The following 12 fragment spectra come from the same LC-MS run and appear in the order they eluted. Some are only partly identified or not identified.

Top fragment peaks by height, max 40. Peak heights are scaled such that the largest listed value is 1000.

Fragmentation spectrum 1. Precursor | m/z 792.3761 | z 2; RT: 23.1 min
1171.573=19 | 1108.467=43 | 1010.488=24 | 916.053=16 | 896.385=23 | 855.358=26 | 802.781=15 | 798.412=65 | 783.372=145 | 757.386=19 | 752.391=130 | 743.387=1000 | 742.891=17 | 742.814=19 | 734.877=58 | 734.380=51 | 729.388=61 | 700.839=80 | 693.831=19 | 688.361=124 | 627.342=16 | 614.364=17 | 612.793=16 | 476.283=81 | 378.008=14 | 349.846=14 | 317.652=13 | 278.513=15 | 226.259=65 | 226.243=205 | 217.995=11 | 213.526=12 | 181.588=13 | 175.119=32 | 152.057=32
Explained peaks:
ion	m/z
y1+	175.119
y4+	476.283
b5+	614.364
y6+	688.361
b6+	729.388
parent-H3PO4++	743.387
y7-H3PO4+	757.386
parent-H2O++	783.372
b7-H3PO4+	798.412
y7+	855.358
b7+	896.385
b9-H3PO4+	1010.488
b9+	1108.467
Proposed peptide: LKSERDS(ph)PDTSLR (90%)
Elemental formula: C61H107N20O27P
Monoisotopic mass: 1582.7352 Da

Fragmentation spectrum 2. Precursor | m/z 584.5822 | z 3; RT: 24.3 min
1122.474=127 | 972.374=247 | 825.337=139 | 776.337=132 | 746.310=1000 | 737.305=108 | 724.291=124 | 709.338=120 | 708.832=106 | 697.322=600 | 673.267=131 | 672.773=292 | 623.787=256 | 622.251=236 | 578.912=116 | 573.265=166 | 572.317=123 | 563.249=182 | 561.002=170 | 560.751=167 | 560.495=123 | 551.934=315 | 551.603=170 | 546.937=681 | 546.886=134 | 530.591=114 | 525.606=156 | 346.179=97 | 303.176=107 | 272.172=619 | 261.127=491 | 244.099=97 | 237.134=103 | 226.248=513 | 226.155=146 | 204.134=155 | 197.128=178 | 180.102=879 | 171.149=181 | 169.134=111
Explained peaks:
ion	m/z
b2-CH4SO+	197.128
b2+	261.127
y2+	272.172
y14+++	546.886
parent-CH4SO+++	563.249
y11-H3PO4++	573.265
parent-NH3+++	578.912
y11++	622.251
y12-H3PO4++	623.787
y12++	672.773
y13-H3PO4++	697.322
y13-H2O++	737.305
y13++	746.310
Proposed peptide: LM(ox)FTGGNSSHHQS(ph)PR (80%) / LM(ox)FTGGNSS(ph)HHQSPR (5%) / anything else (15%)
Too few site-determining ions to place the modification firmly.

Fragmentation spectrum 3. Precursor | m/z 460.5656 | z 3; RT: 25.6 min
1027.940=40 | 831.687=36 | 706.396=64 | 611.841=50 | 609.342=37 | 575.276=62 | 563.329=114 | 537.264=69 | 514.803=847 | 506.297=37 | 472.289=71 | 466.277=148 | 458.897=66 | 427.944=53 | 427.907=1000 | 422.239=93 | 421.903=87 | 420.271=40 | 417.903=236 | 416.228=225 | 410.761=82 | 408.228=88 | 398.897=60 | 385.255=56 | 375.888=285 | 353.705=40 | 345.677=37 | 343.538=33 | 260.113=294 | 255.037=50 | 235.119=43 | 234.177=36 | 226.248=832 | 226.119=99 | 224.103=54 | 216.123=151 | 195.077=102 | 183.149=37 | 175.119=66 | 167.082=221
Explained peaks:
ion	m/z
y1+	175.119
int PH	235.119
b2+	255.037
y9+++	343.538
y6++	353.705
y10+++	375.888
y3+	385.255
parent-H3PO4+++	427.907
y8++	466.277
y4+	472.289
y9-NH3++	506.297
y9++	514.803
y10++	563.329
y5+	609.342
y6+	706.396
Proposed peptide: SS(ph)PPPKPHSPLR (65%) / S(ph)SPPPKPHSPLR (35%)
Too few site-determining ions to place the modification firmly.

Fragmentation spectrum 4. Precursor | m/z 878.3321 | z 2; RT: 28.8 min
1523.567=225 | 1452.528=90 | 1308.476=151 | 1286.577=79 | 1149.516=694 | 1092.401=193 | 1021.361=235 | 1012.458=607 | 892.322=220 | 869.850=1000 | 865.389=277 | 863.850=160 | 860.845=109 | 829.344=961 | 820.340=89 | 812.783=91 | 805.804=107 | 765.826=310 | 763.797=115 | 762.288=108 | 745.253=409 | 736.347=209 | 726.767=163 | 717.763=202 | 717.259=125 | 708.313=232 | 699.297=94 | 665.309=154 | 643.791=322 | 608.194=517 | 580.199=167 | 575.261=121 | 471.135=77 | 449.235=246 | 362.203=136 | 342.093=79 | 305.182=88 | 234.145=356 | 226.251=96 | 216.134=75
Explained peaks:
ion	m/z
b14-H3PO4++	763.797
b14++	812.783
parent-H3PO4++	829.344
Proposed peptide: S(ph)SDEAAKEEESHDEL (40%) / SSDEAAKEEES(ph)HDEL (20%) / anything else (40%)
Too few site-determining ions to place the modification firmly.

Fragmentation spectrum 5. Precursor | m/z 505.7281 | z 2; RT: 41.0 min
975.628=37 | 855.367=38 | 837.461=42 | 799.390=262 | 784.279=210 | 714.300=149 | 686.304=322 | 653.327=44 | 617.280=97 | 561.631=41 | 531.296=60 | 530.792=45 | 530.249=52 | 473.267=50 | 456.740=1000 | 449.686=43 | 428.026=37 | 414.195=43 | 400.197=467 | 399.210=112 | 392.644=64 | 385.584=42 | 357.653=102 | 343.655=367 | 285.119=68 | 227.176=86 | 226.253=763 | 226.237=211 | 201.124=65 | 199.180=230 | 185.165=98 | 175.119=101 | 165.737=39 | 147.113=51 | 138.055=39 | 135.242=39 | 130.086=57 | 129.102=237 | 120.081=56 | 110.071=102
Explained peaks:
ion	m/z
immonium H	110.071
y1+	175.119
a2+	199.180
b2+	227.176
y6-H3PO4++	343.655
y6++	392.644
y3+	399.210
y7-H3PO4++	400.197
parent-H3PO4++	456.740
y4+	530.249
y5+	617.280
y6-H3PO4+	686.304
y6+	784.279
y7-H3PO4+	799.390
Proposed peptide: ILS(ph)SMSHR (98%)
Elemental formula: C38H68N13O15PS
Monoisotopic mass: 1009.4416 Da

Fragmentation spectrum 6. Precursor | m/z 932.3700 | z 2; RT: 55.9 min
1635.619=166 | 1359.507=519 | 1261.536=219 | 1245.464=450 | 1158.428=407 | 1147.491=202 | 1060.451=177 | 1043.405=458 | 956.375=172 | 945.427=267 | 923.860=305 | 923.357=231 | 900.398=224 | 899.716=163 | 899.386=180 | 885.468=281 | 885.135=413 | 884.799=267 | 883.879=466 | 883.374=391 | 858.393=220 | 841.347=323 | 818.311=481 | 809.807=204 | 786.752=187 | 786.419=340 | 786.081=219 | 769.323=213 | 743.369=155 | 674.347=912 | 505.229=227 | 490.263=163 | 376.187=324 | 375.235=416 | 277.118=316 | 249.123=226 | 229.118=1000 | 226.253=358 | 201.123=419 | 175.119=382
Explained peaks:
ion	m/z
y1+	175.119
a2+	201.123
b2+	229.118
int EF-CO	249.123
int EF	277.118
y3+	375.235
b3+	376.187
y4+	490.263
b4+	505.229
y6+	674.347
y7-H3PO4+	743.369
y14-H3PO4++	769.323
y14-NH3++	809.807
y14++	818.311
y7+	841.347
y8-H3PO4+	858.393
parent-H3PO4++	883.374
parent-H3PO4++ iso1	883.879
parent-H2O++	923.357
parent-NH3++	923.860
y9-H3PO4+	945.427
y8+	956.375
y9+	1043.405
y10-H3PO4+	1060.451
y11-H3PO4+	1147.491
y10+	1158.428
y11+	1245.464
y12-H3PO4+	1261.536
y12+	1359.507
y14+	1635.619
Proposed peptide: VEFENSDSDS(ph)PSDSLR (98%)
Elemental formula: C72H111N20O36P
Monoisotopic mass: 1862.7207 Da

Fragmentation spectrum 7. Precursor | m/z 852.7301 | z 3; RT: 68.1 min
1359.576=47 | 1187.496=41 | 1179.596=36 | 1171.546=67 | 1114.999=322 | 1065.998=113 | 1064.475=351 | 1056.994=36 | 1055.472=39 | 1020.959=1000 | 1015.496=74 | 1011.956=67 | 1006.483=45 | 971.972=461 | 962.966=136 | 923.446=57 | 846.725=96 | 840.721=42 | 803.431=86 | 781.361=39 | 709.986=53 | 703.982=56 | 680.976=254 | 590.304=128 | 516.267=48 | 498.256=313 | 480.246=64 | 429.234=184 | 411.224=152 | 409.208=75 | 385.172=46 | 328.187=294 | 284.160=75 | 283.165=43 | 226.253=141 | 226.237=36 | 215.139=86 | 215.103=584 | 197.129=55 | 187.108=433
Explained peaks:
ion	m/z
a2+	187.108
int PV	197.129
b2+	215.103
int LT	215.139
b3+	328.187
int PPVD	409.208
b4-H2O+	411.224
b4+	429.234
b5-H2O+	498.256
b5+	516.267
y22+++	781.361
parent-H2O+++	846.725
y18-H3PO4++	923.446
y19-H3PO4++	971.972
y19-H2O++	1011.956
y20-H3PO4++	1015.496
y19++	1020.959
y20-H2O++	1055.472
y20++	1064.475
y21++	1114.999
y22++	1171.546
b12-H2O+	1179.596
y10+	1187.496
y12+	1359.576
Proposed peptide: DVLTSPPVDSSVTAATSS(ph)ENEKNK (40%) / DVLTSPPVDSSVTAATS(ph)SENEKNK (35%) / DVLTSPPVDSSVTAAT(ph)SSENEKNK (15%)
Too few site-determining ions to place the modification firmly.

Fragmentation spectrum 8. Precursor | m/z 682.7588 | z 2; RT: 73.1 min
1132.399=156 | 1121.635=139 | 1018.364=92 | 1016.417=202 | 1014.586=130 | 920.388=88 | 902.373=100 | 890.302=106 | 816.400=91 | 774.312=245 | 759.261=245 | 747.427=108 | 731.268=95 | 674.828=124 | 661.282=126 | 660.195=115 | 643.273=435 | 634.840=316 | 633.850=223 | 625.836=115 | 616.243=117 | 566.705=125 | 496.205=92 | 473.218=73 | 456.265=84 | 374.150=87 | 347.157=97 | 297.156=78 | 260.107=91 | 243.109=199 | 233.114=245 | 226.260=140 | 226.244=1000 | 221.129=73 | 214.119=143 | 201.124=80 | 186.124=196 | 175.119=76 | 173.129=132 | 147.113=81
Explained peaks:
ion	m/z
a2+	221.129
y2+	233.114
y3+	347.157
int MQN	374.150
int VMQN	473.218
b5+	660.195
b6-H3PO4+	661.282
a6+	731.268
b6+	759.261
b7+	890.302
b8-H3PO4+	920.388
b8+	1018.364
b9+	1132.399
Proposed peptide: FTS(ph)EDVMQNVD (75%) / FT(ph)SEDVMQNVD (25%)
Too few site-determining ions to place the modification firmly.

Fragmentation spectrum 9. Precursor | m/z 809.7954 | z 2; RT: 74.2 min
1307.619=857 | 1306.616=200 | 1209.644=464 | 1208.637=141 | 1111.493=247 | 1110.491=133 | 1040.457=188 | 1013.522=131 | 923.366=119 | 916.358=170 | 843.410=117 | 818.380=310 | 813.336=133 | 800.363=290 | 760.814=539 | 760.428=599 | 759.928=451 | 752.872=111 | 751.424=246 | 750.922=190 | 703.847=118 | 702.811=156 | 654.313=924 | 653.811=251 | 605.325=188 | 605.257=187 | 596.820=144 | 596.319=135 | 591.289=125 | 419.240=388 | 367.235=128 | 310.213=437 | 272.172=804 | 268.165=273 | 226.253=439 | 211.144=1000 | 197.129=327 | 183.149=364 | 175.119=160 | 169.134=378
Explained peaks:
ion	m/z
y1+	175.119
y3+	419.240
y5+	591.289
b6-H3PO4+	605.257
parent-H3PO4++	760.814
y8-H3PO4+	818.380
y8+	916.358
Proposed peptide: ASDYS(ph)VS(ph)SAGDPFR (30%) / ASDYS(ph)VSS(ph)AGDPFR (30%) / AS(ph)DYSVS(ph)SAGDPFR (15%) / AS(ph)DYSVSS(ph)AGDPFR (10%)
Too few site-determining ions to place the modification firmly.

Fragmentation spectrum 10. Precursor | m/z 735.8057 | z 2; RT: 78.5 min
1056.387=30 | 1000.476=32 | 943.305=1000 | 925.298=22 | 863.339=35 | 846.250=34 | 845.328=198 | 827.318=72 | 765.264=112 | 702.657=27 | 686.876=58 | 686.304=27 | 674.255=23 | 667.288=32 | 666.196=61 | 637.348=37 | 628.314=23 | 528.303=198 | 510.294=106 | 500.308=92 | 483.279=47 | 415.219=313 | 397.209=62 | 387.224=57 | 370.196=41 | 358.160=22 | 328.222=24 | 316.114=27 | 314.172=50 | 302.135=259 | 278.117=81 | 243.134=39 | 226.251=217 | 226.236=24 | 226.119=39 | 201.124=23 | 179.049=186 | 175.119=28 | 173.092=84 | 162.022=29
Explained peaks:
ion	m/z
b2+	173.092
y1+	179.049
int EL	243.134
y2+	278.117
b3+	302.135
int AEL	314.172
a4+	387.224
b4-H2O+	397.209
b4+	415.219
a5+	500.308
b5-H2O+	510.294
b5+	528.303
int PPSS(ph)GC(cam)	666.196
y8-H3PO4+	845.328
y7+	846.250
y8-H2O+	925.298
y8+	943.305
y9+	1056.387
Proposed peptide: TAELLPPSS(ph)GC(cam)VC(cam) (55%) / TAELLPPS(ph)SGC(cam)VC(cam) (40%)
Too few site-determining ions to place the modification firmly.

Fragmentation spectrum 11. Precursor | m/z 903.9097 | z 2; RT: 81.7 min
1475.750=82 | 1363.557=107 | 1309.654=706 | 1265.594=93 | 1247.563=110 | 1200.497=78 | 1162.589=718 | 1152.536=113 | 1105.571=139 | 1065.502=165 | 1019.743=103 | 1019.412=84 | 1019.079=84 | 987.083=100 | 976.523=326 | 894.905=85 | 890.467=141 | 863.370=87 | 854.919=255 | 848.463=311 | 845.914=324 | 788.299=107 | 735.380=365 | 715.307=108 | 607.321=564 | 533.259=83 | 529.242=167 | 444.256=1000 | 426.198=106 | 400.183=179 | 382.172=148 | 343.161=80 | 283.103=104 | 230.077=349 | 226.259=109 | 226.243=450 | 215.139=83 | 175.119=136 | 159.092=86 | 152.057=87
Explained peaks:
ion	m/z
y1+	175.119
b5-H3PO4+	400.183
y4+	444.256
y5+	607.321
y6+	735.380
y7+	848.463
parent-H3PO4++	854.919
parent-H2O++	894.905
y8+	976.523
y9+	1105.571
y10+	1162.589
b11+	1200.497
y11+	1309.654
b12+	1363.557
Proposed peptide: GSSS(ph)VFGEQLQYPATR (50%) / GSS(ph)SVFGEQLQYPATR (35%) / GS(ph)SSVFGEQLQYPATR (10%)
Too few site-determining ions to place the modification firmly.

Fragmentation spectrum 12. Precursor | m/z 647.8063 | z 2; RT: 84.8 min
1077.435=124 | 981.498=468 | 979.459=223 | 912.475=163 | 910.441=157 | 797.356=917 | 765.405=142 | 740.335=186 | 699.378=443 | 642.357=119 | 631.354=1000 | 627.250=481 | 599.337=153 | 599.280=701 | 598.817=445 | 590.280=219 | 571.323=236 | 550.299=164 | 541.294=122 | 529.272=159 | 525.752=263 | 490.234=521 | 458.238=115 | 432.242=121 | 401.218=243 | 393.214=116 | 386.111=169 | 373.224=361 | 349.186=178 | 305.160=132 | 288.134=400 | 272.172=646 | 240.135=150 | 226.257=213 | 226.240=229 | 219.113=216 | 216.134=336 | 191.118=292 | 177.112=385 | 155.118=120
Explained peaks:
ion	m/z
b2+	216.134
parent-H3PO4++	598.817
y7+	765.405
y8+	912.475
y9-H3PO4+	981.498
Proposed peptide: SKS(ph)FGAMFALR (90%)
Elemental formula: C55H88N15O17PS
Monoisotopic mass: 1293.5941 Da

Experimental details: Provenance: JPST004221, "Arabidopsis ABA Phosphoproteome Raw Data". Material from Arabidopsis thaliana was analysed. Protein cleavage by trypsin. Mass spectrometer Q Exactive, fragmentation HCD.